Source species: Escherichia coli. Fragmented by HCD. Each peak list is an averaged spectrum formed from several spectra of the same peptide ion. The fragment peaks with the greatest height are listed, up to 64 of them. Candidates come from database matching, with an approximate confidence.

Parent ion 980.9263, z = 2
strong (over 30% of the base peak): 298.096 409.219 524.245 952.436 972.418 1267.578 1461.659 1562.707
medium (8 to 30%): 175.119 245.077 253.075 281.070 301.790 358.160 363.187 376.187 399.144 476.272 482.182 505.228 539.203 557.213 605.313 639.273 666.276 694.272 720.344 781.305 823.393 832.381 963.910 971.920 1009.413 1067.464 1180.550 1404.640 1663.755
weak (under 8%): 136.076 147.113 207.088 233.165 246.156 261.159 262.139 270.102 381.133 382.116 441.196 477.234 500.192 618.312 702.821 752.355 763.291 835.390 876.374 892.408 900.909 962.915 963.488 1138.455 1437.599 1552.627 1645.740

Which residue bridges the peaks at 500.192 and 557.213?
The distance between the peaks is 57.021, which fits the residue mass of glycine (G), 57.021.

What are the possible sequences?
1) C(+57.02)HTTGHSIDEALDDYAR | firm

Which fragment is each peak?
ion	m/z
y1	175.119
y2	246.156
y3	409.219
y4	524.245
y5	639.273
y6	752.355
y7	823.393
y8	952.436
y9	1067.464
y10	1180.550
y11	1267.578
y12	1404.640
y12(2+)	702.821
y13	1461.659
y14	1562.707
y15	1663.755
y15(2+)	832.381
y16(2+)	900.909
b2	298.096
b3	399.144
b4	500.192
b5	557.213
b6	694.272
b7	781.305
b9	1009.413
b10	1138.455
b13	1437.599
b14	1552.627
y15-18	1645.740
b3-18	381.133
b4-18	482.182
b5-18	539.203
b7-18	763.291
b8-18	876.374
a2	270.102
a6	666.276
parent-18(2+)	971.920
parent-17(2+)	972.418
int(DE)	245.077
int(IDE)	358.160
immonium Y	136.076